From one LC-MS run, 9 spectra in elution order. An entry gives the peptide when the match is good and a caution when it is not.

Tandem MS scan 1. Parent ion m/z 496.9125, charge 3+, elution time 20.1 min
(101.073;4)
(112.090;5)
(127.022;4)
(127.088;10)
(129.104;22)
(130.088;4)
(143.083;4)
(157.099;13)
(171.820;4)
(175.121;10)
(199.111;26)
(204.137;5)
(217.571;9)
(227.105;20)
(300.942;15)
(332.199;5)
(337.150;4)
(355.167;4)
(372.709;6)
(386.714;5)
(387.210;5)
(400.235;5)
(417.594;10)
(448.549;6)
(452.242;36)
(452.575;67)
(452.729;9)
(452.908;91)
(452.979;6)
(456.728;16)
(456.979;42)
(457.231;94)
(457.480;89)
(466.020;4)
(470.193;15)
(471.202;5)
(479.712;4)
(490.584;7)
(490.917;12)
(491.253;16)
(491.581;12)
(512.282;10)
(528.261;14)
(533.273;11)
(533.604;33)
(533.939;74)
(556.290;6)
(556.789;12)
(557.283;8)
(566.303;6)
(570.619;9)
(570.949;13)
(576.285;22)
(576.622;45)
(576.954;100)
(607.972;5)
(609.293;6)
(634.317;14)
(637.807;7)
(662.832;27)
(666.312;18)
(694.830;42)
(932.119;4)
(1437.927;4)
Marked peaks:
  204.137 y2
  332.199 y4
  609.293 y13 2+
  637.807 y14 2+
  666.312 y15 2+
  694.830 y16 2+
  157.099 b2
  130.088 y1-NH3
  634.317 y15-CH4SO 2+
  662.832 y16-CH4SO 2+
  129.104 a2
  490.584 precursor-H2O 3+
  101.073 imm. Q
  112.090 imm. R-NH3
  490.917 precursor-H2O 3+ 13C
  491.253 precursor-H2O 3+ 13C2
ID: VGGGGGGRPDM(ox)AQAGGK isolated at M+1 (fairly high)
Mods: oxidation on M11
Chemical formula: C58H98N22O22S
Monoisotopic mass: 1486.6947 Da
Measured neutral mass: 1487.716 Da (M+1 peak)
Order taken from the database: G5-Q13, A14-G15, G16-K17

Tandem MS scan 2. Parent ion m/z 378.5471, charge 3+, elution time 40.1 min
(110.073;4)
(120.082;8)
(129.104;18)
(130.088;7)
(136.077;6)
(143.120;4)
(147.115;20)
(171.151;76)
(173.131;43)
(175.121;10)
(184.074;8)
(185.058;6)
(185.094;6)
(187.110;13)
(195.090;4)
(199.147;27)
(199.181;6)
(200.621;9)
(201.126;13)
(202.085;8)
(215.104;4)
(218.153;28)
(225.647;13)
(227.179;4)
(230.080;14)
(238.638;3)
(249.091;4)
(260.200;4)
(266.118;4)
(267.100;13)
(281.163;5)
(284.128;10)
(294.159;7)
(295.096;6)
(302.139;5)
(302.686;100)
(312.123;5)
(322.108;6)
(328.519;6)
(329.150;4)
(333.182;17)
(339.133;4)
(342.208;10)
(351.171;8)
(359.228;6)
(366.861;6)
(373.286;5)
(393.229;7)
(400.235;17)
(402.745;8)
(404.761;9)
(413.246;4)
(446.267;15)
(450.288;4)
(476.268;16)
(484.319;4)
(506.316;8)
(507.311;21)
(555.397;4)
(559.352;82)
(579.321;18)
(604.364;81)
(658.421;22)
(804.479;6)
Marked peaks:
  147.115 y1
  450.288 y3
  225.647 y3 2+
  507.311 y4
  604.364 y5
  302.686 y5 2+
  359.228 y6 2+
  804.479 y7
  402.745 y7 2+
  230.080 b2
  329.150 b3
  129.104 y1-H2O
  130.088 y1-NH3
  312.123 b3-NH3
  202.085 a2
  284.128 int. DVS-H2O
  302.139 int. DVS
  120.082 imm. F
ID: NDVSIPGFRK isolated at M+1 (high)
Mods: none
Chemical formula: C50H81N15O15
Monoisotopic mass: 1131.6037 Da
Measured neutral mass: 1132.619 Da (M+1 peak)
Order taken from the database: N1-D2, F8-R9

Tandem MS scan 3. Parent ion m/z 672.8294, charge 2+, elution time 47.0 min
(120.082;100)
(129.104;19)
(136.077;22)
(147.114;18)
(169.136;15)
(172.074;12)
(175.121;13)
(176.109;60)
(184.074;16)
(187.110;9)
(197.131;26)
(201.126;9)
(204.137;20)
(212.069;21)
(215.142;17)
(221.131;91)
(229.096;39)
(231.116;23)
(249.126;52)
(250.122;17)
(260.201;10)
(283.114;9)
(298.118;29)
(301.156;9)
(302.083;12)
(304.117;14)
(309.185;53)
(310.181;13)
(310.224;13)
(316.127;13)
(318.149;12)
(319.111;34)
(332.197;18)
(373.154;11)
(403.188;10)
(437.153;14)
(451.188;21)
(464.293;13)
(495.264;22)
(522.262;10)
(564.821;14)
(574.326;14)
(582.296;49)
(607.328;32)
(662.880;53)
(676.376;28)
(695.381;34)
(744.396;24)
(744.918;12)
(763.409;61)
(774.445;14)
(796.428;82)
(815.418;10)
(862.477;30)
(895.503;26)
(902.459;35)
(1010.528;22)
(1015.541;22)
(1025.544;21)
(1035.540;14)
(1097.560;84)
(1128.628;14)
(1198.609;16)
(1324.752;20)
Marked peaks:
  147.114 y1
  260.201 y2
  464.293 y4
  676.376 y6
  763.409 y7
  862.477 y8
  1025.544 y9
  172.074 b2
  319.111 b3
  129.104 y1-H2O
  302.083 b3-NH3
  120.082 imm. F
  136.077 imm. Y
ID: GNM(ox)YVSPDGFLK isolated at M+1 (high)
Mods: oxidation on M3
Chemical formula: C60H90N14O19S
Monoisotopic mass: 1342.6227 Da
Protein: DUF2892 domain-containing protein (C122C_0205, A0A9Q3XSP9)
Residues: 24-35
Organism: Leuconostoc gasicomitatum
Measured neutral mass: 1343.644 Da (M+1 peak)
Order taken from the database: G1-N2, P7-D8, G9-F10

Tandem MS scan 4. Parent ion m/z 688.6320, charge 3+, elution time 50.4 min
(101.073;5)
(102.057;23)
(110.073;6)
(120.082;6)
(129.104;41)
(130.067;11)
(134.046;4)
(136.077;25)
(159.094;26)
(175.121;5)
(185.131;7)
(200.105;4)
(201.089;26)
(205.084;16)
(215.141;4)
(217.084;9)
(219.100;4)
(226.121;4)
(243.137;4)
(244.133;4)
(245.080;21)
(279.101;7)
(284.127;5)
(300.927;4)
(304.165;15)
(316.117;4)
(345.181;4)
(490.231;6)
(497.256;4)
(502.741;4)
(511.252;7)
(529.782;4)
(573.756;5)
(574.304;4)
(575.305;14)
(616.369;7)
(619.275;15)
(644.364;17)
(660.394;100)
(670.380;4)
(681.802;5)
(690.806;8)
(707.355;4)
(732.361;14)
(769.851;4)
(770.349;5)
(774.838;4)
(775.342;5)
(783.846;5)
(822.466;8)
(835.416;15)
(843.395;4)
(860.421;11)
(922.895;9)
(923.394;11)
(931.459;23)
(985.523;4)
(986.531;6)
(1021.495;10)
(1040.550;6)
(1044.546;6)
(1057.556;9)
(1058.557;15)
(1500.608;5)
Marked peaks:
  219.100 y2
  217.084 b2
  345.181 b3
  573.756 b10 2+
  690.806 b12 2+
  783.846 b13 2+
  922.895 b15 2+
  201.089 y2-H2O
  316.117 y3-H2O
  511.252 b5-H2O
  681.802 b12-H2O 2+
  774.838 b13-H2O 2+
  102.057 imm. E
  110.073 imm. H
  120.082 imm. F
  136.077 imm. Y
  159.094 imm. W
  775.342 b13-H2O 2+ 13C
  923.394 b15 2+ 13C
ID: TDKPSGEMYHFSWYDEA isolated at M+1 (fairly high)
Mods: none
Chemical formula: C93H123N21O31S
Monoisotopic mass: 2061.8415 Da
Measured neutral mass: 2062.874 Da (M+1 peak)
Order taken from the database: T1-D2, P4-H10, F11-S12, Y14-D15, E16-A17

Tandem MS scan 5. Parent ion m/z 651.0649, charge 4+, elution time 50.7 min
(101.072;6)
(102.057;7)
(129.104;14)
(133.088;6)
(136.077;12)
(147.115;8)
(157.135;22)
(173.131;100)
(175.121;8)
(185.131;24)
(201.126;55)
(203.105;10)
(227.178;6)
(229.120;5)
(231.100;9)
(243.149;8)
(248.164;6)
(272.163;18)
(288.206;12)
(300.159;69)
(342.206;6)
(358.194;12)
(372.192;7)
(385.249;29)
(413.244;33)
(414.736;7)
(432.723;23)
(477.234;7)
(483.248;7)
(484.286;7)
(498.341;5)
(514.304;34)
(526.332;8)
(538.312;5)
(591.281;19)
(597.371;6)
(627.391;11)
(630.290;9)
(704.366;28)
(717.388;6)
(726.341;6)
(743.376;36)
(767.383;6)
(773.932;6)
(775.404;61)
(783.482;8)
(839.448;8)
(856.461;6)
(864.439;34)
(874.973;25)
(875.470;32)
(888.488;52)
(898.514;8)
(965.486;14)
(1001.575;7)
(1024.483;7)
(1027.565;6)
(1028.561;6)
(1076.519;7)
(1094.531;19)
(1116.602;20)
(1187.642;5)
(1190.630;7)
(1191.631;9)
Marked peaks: none
ID: unknown
Measured neutral mass: 2600.230 Da

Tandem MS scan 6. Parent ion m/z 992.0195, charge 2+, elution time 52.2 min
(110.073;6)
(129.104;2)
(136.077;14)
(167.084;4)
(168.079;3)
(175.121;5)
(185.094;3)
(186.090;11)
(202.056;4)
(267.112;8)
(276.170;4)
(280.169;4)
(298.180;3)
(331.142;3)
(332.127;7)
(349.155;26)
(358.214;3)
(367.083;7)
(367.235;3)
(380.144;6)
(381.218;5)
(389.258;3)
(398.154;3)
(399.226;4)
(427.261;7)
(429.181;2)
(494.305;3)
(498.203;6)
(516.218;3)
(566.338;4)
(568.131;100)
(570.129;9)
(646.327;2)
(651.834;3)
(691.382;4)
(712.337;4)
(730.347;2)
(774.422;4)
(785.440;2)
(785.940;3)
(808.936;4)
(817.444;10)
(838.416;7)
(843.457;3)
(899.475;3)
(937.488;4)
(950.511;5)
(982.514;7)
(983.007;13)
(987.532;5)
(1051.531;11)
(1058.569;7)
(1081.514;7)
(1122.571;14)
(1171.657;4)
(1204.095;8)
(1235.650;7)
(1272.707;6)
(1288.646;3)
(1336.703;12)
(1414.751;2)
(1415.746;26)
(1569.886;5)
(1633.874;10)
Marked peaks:
  175.121 y1
  276.170 y2
  389.258 y3
  691.382 y6
  838.416 y7
  937.488 y8
  1051.531 y9
  1122.571 y10
  1235.650 y11
  1336.703 y12
  1633.874 y15
  817.444 y15 2+
  186.090 b2
  349.155 b3
  646.327 b6
  774.422 y7-CH4SO
  987.532 y9-CH4SO
  1058.569 y10-CH4SO
  1171.657 y11-CH4SO
  1272.707 y12-CH4SO
  1569.886 y15-CH4SO
  785.440 y15-CH4SO 2+
  808.936 y15-NH3 2+
  168.079 b2-H2O
  331.142 b3-H2O
  332.127 b3-NH3
  429.181 b4-NH3
  516.218 b5-NH3
  730.347 b7-NH3
  982.514 precursor-H2O 2+
  983.007 precursor-NH3 2+
  280.169 int. PSL-H2O
  298.180 int. PSL
  399.226 int. PSLT
  136.077 imm. Y
  785.940 y15-CH4SO 2+ 13C
ID: QGYPSLTLANVM(ox)NSTLTR isolated at M+1 (high)
Mods: oxidation on M12
Chemical formula: C84H140N24O29S
Monoisotopic mass: 1980.9939 Da
Measured neutral mass: 1982.024 Da (M+1 peak)
Order taken from the database: Q1-G2, P4-L6, N13-T15

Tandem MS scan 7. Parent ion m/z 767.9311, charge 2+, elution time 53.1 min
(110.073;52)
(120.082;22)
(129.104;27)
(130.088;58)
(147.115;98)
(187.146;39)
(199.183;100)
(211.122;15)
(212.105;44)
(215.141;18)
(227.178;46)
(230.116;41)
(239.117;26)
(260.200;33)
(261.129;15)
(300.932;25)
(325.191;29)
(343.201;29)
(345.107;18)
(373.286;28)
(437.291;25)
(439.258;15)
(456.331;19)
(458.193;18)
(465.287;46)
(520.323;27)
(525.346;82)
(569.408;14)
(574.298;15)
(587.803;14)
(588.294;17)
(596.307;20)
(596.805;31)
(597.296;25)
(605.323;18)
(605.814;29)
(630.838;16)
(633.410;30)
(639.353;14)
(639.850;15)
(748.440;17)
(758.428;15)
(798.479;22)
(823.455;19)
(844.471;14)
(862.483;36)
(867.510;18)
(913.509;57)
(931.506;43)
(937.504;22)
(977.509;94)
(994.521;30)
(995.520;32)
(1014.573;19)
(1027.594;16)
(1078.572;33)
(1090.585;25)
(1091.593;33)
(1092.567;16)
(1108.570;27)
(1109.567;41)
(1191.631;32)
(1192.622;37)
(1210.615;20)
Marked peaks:
  147.115 y1
  260.200 y2
  525.346 y5
  844.471 y8
  931.506 y9
  1078.572 y10
  230.116 b2
  343.201 b3
  862.483 b8
  129.104 y1-H2O
  130.088 y1-NH3
  1014.573 y10-CH4SO
  212.105 b2-H2O
  325.191 b3-H2O
  439.258 b4-NH3
  758.428 precursor-H2O 2+
  120.082 imm. F
ID: QTLLFSATM(ox)PPAIK isolated at M+1 (high)
Mods: oxidation on M9
Chemical formula: C70H116N16O20S
Monoisotopic mass: 1532.8273 Da
Measured neutral mass: 1533.848 Da (M+1 peak)
Order taken from the database: Q1-T2, A7-T8, P10-A12

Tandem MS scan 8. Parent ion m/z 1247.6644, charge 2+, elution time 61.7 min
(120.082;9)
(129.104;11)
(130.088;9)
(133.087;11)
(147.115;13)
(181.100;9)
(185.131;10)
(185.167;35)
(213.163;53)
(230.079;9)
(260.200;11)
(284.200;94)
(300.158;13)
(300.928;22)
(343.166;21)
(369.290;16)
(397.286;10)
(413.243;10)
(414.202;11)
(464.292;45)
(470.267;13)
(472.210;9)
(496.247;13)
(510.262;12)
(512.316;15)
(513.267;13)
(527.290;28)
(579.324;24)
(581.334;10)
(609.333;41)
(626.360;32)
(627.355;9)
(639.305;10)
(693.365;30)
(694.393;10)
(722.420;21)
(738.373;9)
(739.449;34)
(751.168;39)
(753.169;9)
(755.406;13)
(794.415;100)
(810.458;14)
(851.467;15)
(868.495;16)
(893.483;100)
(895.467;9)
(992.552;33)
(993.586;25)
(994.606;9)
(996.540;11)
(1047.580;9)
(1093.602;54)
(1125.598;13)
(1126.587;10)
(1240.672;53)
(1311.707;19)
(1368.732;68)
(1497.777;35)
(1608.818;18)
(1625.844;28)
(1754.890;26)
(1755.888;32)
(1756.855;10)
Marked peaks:
  147.115 y1
  260.200 y2
  464.292 y4
  579.324 y5
  693.365 y6
  794.415 y7
  893.483 y8
  992.552 y9
  1093.602 y10
  1240.672 y11
  1311.707 y12
  1368.732 y13
  1497.777 y14
  1625.844 y15
  1754.890 y16
  213.163 b2
  284.200 b3
  397.286 b4
  512.316 b5
  626.360 b6
  739.449 b7
  868.495 b8
  996.540 b9
  1125.598 b10
  129.104 y1-H2O
  130.088 y1-NH3
  1608.818 y15-NH3
  609.333 b6-NH3
  722.420 b7-NH3
  851.467 b8-NH3
  185.167 a2
  369.290 a4
  185.131 int. IA
  230.079 int. DN
  300.158 int. AID
  343.166 int. IDN
  413.243 int. IAID
  414.202 int. AIDN
  472.210 int. DNLE
  120.082 imm. F
  1755.888 y16 13C
ID: VIAIDNLEQEGAFTVVTNDGFIK isolated at M+1 (high)
Mods: none
Chemical formula: C112H177N27O37
Monoisotopic mass: 2492.2799 Da
Protein: DNA topoisomerase 4 subunit A (parC, A0AB35FX52)
Residues: 593-615
Organism: Leuconostoc gelidum
Measured neutral mass: 2493.314 Da (M+1 peak)
Order taken from the database: V1-I2, G20-F21

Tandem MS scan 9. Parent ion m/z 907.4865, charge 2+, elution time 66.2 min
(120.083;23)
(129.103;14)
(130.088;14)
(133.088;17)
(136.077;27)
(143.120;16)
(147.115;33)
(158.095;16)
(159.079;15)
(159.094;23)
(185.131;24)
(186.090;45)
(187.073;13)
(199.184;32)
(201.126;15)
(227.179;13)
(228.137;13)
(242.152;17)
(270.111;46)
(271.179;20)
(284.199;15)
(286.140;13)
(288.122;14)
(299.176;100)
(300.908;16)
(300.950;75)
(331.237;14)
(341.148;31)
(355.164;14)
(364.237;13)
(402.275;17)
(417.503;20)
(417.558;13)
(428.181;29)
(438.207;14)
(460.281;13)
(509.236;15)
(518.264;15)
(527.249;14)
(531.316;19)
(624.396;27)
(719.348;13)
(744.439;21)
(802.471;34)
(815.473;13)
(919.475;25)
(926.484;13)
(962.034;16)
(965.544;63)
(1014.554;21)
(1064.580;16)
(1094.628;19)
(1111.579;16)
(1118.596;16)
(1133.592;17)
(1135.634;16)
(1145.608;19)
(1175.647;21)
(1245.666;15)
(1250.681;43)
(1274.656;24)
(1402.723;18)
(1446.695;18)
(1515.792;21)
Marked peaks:
  147.115 y1
  518.264 y4
  744.439 y6
  815.473 y7
  1014.554 y9
  1145.608 y10
  1274.656 y11
  1402.723 y12
  1515.792 y13
  186.090 b2
  299.176 b3
  129.103 y1-H2O
  130.088 y1-NH3
  158.095 a2
  271.179 a3
ID: NALLQEMAQALLN(deam)QQK (medium) / NALLQEMAQALLNQQ(deam)K (very low) / NALLQEMAQALLNQ(deam)QK (very low)
The fragments leave the site open.
Measured neutral mass: 1812.958 Da

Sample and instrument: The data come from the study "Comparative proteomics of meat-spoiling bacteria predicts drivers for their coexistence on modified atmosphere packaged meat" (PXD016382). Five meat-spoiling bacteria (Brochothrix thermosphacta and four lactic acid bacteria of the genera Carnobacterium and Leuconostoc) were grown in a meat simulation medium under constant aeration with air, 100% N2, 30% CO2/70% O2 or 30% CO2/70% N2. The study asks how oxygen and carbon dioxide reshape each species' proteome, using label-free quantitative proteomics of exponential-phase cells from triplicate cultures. Sample conditions: material: bacterial cells; medium: meat simulation medium; time: exponential growth phase. For digestion, trypsin was used. Recorded with HCD fragmentation (instrument: Q Exactive HF-X).